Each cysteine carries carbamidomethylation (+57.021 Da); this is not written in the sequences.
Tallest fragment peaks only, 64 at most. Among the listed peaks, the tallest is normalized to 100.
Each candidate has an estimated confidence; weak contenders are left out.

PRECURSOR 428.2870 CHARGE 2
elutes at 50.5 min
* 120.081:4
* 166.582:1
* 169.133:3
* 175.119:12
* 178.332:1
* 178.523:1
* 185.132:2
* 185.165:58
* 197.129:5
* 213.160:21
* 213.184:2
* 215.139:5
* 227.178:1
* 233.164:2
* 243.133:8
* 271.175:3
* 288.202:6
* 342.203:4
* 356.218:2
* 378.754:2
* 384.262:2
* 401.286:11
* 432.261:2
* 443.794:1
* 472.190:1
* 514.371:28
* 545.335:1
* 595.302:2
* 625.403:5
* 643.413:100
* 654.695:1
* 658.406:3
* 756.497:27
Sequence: VLEILLR
Probability correct: 95%
Formula: C40H74N10O10 | Calculated mass: 854.5589 Da | Error: +0.6 ppm | Share of listed intensity explained: 90% | Cleavages seen: 6 of 6 | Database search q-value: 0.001 | Stretches of unproven order: none
Interpreted peaks: 175.12 is y1, 288.20 is y2, 401.29 is y3, 514.37 is y4, 643.41 is y5, 756.50 is y6, 378.75 is y6^2+, 213.16 is b2, 342.20 is b3, 271.18 is y2-NH3, 384.26 is y3-NH3, 625.40 is y5-H2O, 185.17 is a2, 215.14 is int LE-CO, 227.18 is int IL, 243.13 is int LE, 356.22 is int LEI

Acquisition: Sample species: Scophthalmus maximus. Turbot were injected intraperitoneally with PBS, live Edwardsiella piscicida EIB202, or inactivated EIB202 to test how immune stimulation changes the liver lipid droplet proteome. Liver lipid droplets were isolated 48 hours after injection and analysed by label-free quantitative proteomics. The proteins underwent trypsin digestion. Instrument = Q Exactive HF; fragmentation = HCD.